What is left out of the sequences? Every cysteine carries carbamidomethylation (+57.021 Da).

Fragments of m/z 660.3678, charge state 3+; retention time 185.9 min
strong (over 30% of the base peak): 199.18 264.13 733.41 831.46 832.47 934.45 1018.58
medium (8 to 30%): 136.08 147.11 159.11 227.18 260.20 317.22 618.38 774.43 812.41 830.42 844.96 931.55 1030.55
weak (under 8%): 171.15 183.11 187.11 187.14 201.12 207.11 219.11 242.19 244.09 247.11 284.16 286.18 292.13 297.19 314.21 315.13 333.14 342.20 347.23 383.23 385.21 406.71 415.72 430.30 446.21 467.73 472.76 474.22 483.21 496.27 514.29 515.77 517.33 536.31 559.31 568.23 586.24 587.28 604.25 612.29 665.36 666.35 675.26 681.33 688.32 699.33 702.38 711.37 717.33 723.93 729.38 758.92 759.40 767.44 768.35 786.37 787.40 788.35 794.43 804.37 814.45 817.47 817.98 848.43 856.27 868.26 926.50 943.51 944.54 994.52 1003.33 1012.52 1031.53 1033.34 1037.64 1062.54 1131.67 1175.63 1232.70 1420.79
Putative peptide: LISSSASTTLSVVDTSIGIK
ID confidence: 0.99
Competing matches: none found
Error: -0.9 ppm
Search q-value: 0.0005
Observed mass: 1978.082 Da
Order not shown by the fragments: S4-A6, S7-T8
Peaks accounted for:
y1+	147.11
y3++	159.11
internal IS-H2O	183.11
internal SV	187.11
a2+	199.18
internal IS	201.12
b2+	227.18
y2-H2O+	242.19
y2+	260.20
internal SVV	286.18
b3+	314.21
y3+	317.22
internal SSSA	333.14
b4-H2O+	383.23
y4+	430.30
y5+	517.33
b6+	559.31
y6+	618.38
y14-NH3++	702.38
b8-H2O+	729.38
y7+	733.41
b9-H2O+	830.42
y8+	832.47
b9+	848.43
y9+	931.55
b10-H2O+	943.51
y10+	1018.58
b11-H2O+	1030.55
y11+	1131.67
y12+	1232.70
y14+	1420.79

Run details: Experimental condition: organism: Synechococcus; treatment: cyanophage infection. Proteins were cut into peptides with trypsin. Peptides were fragmented with HCD and the spectra were recorded on Q Exactive.